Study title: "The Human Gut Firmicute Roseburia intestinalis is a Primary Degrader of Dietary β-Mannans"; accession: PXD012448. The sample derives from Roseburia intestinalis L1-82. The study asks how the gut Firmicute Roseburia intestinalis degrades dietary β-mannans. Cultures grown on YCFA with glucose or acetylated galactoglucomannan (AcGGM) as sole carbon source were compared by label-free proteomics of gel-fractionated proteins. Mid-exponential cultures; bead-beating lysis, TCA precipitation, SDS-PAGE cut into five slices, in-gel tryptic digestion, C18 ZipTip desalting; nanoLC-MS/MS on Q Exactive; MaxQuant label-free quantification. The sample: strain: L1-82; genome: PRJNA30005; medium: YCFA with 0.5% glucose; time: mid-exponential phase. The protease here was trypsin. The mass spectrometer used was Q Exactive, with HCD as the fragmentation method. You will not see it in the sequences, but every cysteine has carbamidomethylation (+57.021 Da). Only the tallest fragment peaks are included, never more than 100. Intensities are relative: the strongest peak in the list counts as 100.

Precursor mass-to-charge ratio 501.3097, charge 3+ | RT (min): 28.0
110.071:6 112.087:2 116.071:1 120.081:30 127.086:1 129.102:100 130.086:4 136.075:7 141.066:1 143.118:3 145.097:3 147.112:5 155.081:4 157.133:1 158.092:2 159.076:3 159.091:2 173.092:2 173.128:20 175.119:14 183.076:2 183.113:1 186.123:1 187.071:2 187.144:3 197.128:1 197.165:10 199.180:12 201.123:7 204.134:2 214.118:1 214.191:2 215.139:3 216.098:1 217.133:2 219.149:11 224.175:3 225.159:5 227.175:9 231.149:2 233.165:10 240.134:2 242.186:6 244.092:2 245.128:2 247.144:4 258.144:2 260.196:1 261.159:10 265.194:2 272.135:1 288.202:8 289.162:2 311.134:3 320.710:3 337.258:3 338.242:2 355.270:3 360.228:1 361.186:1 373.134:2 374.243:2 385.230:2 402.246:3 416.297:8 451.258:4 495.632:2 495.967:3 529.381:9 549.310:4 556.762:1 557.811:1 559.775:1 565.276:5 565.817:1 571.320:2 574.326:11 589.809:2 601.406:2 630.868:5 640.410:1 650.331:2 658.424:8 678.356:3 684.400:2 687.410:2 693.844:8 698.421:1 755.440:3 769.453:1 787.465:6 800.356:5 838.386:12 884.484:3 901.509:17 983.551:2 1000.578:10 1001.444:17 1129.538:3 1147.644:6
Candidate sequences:
1. KLIFVNEELKLR: confident, 99%
Elemental formula: C70H120N18O18; Share of listed intensity explained: 36%; Backbone bonds with an ion: 11 of 11
Identified fragments: 175.12 = y1, 288.20 = y2, 416.30 = y3, 529.38 = y4, 265.19 = y4(2+), 658.42 = y5, 787.47 = y6, 901.51 = y7, 451.26 = y7(2+), 1000.58 = y8, 1147.64 = y9, 574.33 = y9(2+), 630.87 = y10(2+), 687.41 = y11(2+), 242.19 = b2, 355.27 = b3, 601.41 = b5, 158.09 = y1-NH3, 640.41 = y5-H2O, 320.71 = y5-H2O(2+), 769.45 = y6-H2O, 385.23 = y6-H2O(2+), 884.48 = y7-NH3, 983.55 = y8-NH3, 565.82 = y9-NH3(2+), 224.18 = b2-H2O, 225.16 = b2-NH3, 337.26 = b3-H2O, 338.24 = b3-NH3, 698.42 = b6-NH3, 214.19 = a2, 495.63 = precursor-NH3(3+), 360.23 = internal IFV, 361.19 = internal FVN, 373.13 = internal NEE, 374.24 = internal LIF, 112.09 = immonium R-NH3, 120.08 = immonium F, 495.97 = precursor-NH3(3+) isotope